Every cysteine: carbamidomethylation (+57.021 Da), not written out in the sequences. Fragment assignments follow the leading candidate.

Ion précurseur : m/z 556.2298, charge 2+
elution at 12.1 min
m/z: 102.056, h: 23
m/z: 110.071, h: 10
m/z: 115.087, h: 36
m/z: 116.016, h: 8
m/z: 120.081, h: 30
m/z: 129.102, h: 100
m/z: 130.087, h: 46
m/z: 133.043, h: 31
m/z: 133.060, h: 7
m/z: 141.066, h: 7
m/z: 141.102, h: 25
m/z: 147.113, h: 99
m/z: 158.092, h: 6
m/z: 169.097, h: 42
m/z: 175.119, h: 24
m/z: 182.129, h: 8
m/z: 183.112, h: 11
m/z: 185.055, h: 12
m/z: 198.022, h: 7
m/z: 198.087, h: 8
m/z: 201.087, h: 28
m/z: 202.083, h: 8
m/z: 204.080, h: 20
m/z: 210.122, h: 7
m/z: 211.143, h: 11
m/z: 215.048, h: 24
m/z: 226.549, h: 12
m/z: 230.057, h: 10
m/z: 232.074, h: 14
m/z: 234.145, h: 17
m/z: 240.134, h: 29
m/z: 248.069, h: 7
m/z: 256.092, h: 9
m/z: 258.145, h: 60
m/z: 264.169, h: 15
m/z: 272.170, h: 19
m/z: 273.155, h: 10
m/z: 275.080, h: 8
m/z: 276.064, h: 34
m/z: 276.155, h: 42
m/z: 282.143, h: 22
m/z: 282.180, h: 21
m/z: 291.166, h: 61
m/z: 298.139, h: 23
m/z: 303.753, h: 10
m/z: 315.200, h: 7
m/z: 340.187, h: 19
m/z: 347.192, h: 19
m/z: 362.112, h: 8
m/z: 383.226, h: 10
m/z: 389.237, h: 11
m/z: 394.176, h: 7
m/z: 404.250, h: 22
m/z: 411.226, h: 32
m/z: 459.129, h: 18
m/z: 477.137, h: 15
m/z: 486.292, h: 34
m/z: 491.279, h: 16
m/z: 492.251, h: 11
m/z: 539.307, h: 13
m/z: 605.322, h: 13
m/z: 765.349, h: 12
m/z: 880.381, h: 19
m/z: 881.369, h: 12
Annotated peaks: 147.113 is y1+, 234.145 is y2+, 291.166 is y3+, 404.250 is y4+, 491.279 is y5+, 605.322 is y6+, 765.349 is y7+, 880.381 is y8+, 232.074 is b2+, 129.102 is y1-H2O+, 130.087 is y1-NH3+, 273.155 is y3-H2O+, 204.080 is a2+, 240.134 is internal SIG-H2O, 258.145 is internal SIG, 362.112 is internal CNS, 477.137 is internal DCNS, 133.043 is Imm-C(cam)
Proposed peptide: ACDCNSIGSK
Chance of being right: 99%
Modifications: only the fixed ones
Formula: C41H70N14O18S2
Monoisotopic mass: 1110.4434 Da
Share of listed intensity explained: 44%
Cleavages seen: 8 of 9
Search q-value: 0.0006
Order taken from the database: A1-C2

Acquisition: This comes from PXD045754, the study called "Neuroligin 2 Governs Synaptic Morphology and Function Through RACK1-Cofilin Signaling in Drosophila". Sample: Drosophila melanogaster. The sample: extract: affinity pull-down. Peptides were generated by digestion with trypsin. Note that the data were acquired on Q Exactive with HCD fragmentation.